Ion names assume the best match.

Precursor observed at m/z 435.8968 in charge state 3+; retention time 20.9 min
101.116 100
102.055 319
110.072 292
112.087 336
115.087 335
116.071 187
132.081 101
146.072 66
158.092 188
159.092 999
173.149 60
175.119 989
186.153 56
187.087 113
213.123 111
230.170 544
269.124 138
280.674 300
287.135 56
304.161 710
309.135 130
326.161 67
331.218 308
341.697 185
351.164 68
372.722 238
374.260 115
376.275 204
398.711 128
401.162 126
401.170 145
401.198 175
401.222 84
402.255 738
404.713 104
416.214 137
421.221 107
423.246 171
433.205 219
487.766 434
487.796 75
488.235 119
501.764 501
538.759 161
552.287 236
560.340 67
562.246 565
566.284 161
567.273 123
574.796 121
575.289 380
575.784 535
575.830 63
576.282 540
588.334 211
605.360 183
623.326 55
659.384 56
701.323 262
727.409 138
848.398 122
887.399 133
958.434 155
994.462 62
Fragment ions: 175.119 -> y1 +R, 304.161 -> y2 +E, 433.205 -> y3 +E, 562.246 -> y4 +E, 488.235 -> y7++ +AWR, 331.218 -> b1 +(+229.16)-T, 402.255 -> b2 +A, 588.334 -> b3 +W, 372.722 -> b4++ +R, 501.764 -> b6++ +EE, 566.284 -> b7++ +E, 158.092 -> y1-NH3, 287.135 -> y2-NH3, 701.323 -> y5-NH3, 351.164 -> y5-NH3++, 887.399 -> y6-NH3, 958.434 -> y7-NH3, 727.409 -> b4-NH3, 374.260 -> a2, 560.340 -> a3, 102.055 -> E immonium, 112.087 -> R-NH3 immonium, 159.092 -> W immonium, 230.170 -> intact tag
Proposed peptide: (+229.16)-TAWREEER
Match confidence: 99%
Modified residues: a TMT 6/10/11-plex tag on the N-terminus | Theoretical neutral mass: 1304.6676 Da | Mass error: +0.7 ppm | Bond coverage: 7 of 7 | Neutral mass: 1304.669 Da | Order taken from the database: none

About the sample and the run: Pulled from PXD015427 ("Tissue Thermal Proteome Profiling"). Derived from Rattus norvegicus. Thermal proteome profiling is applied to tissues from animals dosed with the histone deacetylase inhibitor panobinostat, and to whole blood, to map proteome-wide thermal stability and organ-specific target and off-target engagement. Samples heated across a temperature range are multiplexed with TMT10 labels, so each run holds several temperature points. Enzymatic digestion was performed using trypsin. Measured on Q Exactive (HCD).